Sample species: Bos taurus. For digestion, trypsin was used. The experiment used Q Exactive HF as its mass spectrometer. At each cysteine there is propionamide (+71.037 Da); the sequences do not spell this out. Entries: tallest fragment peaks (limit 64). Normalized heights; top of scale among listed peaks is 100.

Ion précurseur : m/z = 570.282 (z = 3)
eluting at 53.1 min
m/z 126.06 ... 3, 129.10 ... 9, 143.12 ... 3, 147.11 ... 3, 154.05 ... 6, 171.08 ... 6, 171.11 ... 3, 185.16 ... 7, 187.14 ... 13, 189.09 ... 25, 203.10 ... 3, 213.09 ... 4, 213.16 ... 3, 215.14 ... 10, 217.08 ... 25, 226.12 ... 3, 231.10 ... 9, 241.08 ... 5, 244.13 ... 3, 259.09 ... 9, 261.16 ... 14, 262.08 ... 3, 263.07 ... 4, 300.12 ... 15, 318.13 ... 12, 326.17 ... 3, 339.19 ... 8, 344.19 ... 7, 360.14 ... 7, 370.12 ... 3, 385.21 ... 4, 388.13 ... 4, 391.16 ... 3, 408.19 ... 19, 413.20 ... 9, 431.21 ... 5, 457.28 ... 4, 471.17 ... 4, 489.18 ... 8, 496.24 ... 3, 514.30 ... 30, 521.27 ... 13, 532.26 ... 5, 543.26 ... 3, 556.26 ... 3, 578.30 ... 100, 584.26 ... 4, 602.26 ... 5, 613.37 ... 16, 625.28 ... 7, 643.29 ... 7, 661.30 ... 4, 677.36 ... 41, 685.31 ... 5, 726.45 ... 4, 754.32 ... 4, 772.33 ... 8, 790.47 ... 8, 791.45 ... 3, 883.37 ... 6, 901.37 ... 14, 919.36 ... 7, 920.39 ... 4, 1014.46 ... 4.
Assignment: SETITEEELVGLM(ox)NK
Assignment confidence: 99%
Modified residues: oxidation on M13; Molecular formula: C71H121N17O29S; Calculated mass: 1707.8237 Da; Precursor neutral mass: 1707.824 Da; Residues the ladder does not order: S1-E2, E7-L9
Peak assignments: 147.11 -> y1; 261.16 -> y2; 408.19 -> y3; 521.27 -> y4; 578.30 -> y5; 677.36 -> y6; 339.19 -> y6²⁺; 217.08 -> b2; 318.13 -> b3; 431.21 -> b4; 532.26 -> b5; 661.30 -> b6; 129.10 -> y1-H2O; 244.13 -> y2-NH3; 344.19 -> y3-CH4SO; 391.16 -> y3-NH3; 457.28 -> y4-CH4SO; 514.30 -> y5-CH4SO; 613.37 -> y6-CH4SO; 726.45 -> y7-CH4SO; 300.12 -> b3-H2O; 413.20 -> b4-H2O; 643.29 -> b6-H2O; 772.33 -> b7-H2O; 901.37 -> b8-H2O; 1014.46 -> b9-H2O; 189.09 -> a2; 143.12 -> int(GL-CO); 171.11 -> int(GL); 185.16 -> int(LV-CO); 187.14 -> int(TI-CO); 203.10 -> int(ET-CO); 213.09 -> int(ET-H2O); 213.16 -> int(LV); 215.14 -> int(TI); 231.10 -> int(ET); 241.08 -> int(EE-H2O); 259.09 -> int(EE); 262.08 -> int(M(ox)N); 360.14 -> int(TEE); 370.12 -> int(EEE-H2O); 388.13 -> int(EEE); 489.18 -> int(TEEE)